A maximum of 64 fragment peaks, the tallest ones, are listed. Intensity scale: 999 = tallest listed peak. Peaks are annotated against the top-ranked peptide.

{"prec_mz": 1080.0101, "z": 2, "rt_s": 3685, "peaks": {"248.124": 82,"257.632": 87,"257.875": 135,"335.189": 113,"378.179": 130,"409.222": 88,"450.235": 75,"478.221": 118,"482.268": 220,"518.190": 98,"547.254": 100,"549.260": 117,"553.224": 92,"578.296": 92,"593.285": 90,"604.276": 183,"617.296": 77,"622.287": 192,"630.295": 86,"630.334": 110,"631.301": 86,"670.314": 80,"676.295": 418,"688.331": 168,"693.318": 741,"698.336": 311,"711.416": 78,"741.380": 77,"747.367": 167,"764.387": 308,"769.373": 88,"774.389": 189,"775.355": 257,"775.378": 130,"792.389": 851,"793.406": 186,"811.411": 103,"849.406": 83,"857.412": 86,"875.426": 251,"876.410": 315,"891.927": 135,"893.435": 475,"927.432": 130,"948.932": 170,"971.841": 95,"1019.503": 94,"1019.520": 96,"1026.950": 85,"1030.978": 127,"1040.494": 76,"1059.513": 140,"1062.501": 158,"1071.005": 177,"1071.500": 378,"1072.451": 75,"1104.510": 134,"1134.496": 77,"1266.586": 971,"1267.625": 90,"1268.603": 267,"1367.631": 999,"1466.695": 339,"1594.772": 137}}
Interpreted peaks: 335.189 [y3 +TSK], 482.268 [y4 +F], 698.336 [y6 +SE], 811.411 [y7 +L], 1266.586 [y11], 1367.631 [y12 +T], 1466.695 [y13 +V], 769.373 [y14^2 +A], 1594.772 [y15 +G], 891.927 [y17^2 +TS], 948.932 [y18^2 +N], 478.221 [b4], 622.287 [b6 +SG], 693.318 [b7 +A], 792.389 [b8 +V], 893.435 [b9 +T], 593.285 [y5-H2O], 793.406 [y7-H2O], 547.254 [b5-H2O], 604.276 [b6-H2O], 676.295 [b7-NH3], 774.389 [b8-H2O], 775.355 [b8-NH3], 875.426 [b9-H2O], 876.410 [b9-NH3], 450.235 [a4], 1071.005 [prec-H2O^2], 1071.500 [prec-NH3^2]
Best hit: VYNTSGAVTPQDDLSEFTSK
ID confidence: 99%
Mods: none | Molecular formula: C93H143N23O36 | Calculated monoisotopic mass: 2158.0066 Da | Explained intensity: 68% | Cleavages seen: 12 of 19 | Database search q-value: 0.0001 | Source protein: Netrin receptor UNC5C (UNC5C, O95185) | Location: 481-500 | Protein's organism: Homo sapiens | Measured neutral mass: 2158.006 Da

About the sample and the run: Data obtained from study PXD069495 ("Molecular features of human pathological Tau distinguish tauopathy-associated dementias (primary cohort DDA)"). Sample: Homo sapiens. The protease here was trypsin. The mass spectrometer used for acquisition was timsTOF Pro.